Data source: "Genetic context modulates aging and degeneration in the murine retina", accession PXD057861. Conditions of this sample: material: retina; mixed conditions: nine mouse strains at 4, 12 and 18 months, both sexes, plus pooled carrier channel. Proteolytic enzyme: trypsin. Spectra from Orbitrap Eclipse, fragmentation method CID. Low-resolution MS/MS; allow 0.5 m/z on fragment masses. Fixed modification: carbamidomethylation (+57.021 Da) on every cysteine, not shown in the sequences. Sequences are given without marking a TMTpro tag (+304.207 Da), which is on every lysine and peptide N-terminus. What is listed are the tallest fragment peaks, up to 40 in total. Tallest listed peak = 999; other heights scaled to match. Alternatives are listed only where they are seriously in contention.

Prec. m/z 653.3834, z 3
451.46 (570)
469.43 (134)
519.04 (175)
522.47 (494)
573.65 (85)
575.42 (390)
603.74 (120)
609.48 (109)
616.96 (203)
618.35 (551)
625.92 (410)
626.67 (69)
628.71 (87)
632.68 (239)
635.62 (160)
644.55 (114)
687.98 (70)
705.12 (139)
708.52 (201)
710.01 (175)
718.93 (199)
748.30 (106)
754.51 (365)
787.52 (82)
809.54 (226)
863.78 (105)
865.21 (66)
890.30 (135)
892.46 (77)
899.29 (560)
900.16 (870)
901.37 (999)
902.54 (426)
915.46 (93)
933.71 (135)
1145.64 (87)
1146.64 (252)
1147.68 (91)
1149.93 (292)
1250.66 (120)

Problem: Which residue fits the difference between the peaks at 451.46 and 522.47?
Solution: The spacing comes out at 71.01. That corresponds to alanine (A), residue mass 71.04.

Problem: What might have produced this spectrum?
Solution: ARFEEVLTWAK
Chance of being right: 0.99

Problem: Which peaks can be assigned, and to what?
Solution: 451.46 = y1; 469.43 = b5++; 519.04 = b6++; 522.47 = y2; 575.42 = b7++; 616.96 = b8-H2O++; 625.92 = b8++; 705.12 = y9-H2O++; 708.52 = y3; 710.01 = b9-H2O++; 718.93 = b9++; 754.51 = b10++; 809.54 = y4; 1250.66 = b8

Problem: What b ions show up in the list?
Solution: b5, b6, b7, b8, b9 and b10.

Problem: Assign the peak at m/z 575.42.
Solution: m/z 575.42 corresponds to b7++, i.e. the first 7 residues (ARFEEVL), charge 2+.

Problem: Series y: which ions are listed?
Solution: y1, y2, y3 and y4.